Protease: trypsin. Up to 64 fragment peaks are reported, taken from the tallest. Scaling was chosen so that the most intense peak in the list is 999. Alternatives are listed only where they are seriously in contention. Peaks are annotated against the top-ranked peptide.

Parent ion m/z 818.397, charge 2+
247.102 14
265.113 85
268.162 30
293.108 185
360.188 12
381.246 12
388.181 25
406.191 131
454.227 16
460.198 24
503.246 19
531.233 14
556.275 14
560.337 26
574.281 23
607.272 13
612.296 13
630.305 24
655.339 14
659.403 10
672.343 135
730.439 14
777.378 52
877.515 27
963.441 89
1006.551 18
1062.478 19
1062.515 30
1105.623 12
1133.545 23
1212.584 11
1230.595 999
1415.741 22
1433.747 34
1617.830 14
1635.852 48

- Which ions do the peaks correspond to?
  265.113 -> a2 | 268.162 -> int. PAV | 293.108 -> b2 | 381.246 -> int. IPAV | 388.181 -> b3-H2O | 406.191 -> b3 | 454.227 -> int. PAVGE | 503.246 -> b4 | 556.275 -> b5-H2O | 574.281 -> b5 | 607.272 -> y5 | 655.339 -> b6-H2O | 672.343 -> y13(2+) | 777.378 -> y7 | 963.441 -> y9 | 1062.515 -> y10 | 1133.545 -> y11 | 1212.584 -> y12-H2O | 1230.595 -> y12

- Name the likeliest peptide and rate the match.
    EYIPAVGEGIEEAMK	99%

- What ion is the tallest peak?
  The annotation at m/z 1230.595 is y12, which stands for the last 12 residues (PAVGEGIEEAMK), charge 1+.

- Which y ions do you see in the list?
  y5, y7, y9, y10, y11, y12 and y13.

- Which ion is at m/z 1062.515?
  mz=1062.515; ion=y10; description=the last 10 residues (VGEGIEEAMK), charge 1+

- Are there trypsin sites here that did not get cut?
  Missed sites: 0.